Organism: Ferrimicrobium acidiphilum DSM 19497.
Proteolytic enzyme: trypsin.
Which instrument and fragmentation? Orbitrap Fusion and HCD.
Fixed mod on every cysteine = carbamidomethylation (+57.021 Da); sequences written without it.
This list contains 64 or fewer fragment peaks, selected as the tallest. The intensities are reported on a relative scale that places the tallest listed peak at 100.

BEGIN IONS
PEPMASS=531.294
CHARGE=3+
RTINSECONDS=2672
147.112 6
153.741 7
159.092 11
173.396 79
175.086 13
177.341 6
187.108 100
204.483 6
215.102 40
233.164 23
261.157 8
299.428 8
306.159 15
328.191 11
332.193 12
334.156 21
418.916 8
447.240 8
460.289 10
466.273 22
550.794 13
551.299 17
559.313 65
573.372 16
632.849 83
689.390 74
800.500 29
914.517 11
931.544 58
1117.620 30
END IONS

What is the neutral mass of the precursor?
Neutral mass = 3 × (m/z − 1.00728) = 1590.860 Da.

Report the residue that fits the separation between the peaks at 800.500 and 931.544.
The observed gap, 131.044, agrees with the residue mass of methionine (M), 131.040.

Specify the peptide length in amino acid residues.
The peptide has 13 residues.

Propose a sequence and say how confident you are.
DVIFWMNLLKANK - high

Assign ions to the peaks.
187.108 -> a2 | 632.849 -> y10++ | 689.390 -> y11++ | 559.313 -> y9++ | 931.544 -> y8 | 215.102 -> b2 | 1117.620 -> y9 | 800.500 -> y7 | 466.273 -> y8++ | 334.156 -> int. FW | 551.299 -> y9-NH3++ iso1 | 573.372 -> y5 | 306.159 -> int. FW-CO | 550.794 -> y9-NH3++ | 332.193 -> y3 | 328.191 -> b3 | 159.092 -> W immonium | 914.517 -> y8-NH3 | 460.289 -> y4 | 261.157 -> y2 | 447.240 -> int. IFW | 147.112 -> y1

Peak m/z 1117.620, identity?
m/z 1117.620 represents y9, namely the last 9 residues (WMNLLKANK), charge 1+.

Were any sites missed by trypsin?
The number of missed sites is 1: after K10.